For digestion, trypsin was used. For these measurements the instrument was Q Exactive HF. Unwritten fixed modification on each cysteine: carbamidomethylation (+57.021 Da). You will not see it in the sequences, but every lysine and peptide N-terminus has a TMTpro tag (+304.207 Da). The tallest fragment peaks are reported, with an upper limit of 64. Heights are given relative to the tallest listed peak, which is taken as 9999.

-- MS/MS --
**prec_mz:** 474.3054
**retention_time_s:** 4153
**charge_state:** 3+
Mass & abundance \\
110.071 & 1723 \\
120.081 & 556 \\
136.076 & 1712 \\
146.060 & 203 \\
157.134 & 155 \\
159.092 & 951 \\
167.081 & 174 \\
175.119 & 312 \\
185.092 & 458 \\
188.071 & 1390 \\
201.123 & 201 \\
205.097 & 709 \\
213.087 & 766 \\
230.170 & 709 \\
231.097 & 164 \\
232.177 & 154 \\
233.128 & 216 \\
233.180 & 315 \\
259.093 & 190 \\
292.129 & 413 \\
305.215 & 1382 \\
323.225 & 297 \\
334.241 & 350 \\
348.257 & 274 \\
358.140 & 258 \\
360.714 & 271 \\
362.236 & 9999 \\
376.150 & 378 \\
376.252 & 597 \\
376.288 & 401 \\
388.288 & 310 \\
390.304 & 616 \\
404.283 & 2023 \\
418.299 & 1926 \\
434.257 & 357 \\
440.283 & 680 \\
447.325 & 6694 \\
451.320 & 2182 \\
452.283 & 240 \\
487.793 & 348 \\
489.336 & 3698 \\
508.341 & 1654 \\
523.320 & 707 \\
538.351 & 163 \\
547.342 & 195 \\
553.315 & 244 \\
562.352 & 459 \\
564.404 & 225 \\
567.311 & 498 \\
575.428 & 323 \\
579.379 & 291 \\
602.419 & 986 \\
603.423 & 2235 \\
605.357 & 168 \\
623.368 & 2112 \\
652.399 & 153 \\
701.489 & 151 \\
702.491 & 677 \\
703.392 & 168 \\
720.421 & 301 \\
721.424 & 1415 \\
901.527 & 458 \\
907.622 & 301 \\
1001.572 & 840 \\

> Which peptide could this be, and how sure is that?
IAIVPDGK
Posterior probability: 0.99
Next best: none in contention

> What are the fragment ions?
m/z 305.215: whole tag
m/z 360.714: y4++
m/z 390.304: a1
m/z 418.299: b1
m/z 451.320: y1
m/z 489.336: b2
m/z 508.341: y2
m/z 602.419: b3
m/z 605.357: y3-H2O
m/z 623.368: y3
m/z 701.489: b4
m/z 703.392: y4-NH3
m/z 720.421: y4

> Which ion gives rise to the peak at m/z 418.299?
m/z 418.299, ion b1, the first residue (I), charge 1+.

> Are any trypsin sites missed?
No.

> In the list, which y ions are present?
y1, y2, y3 and y4.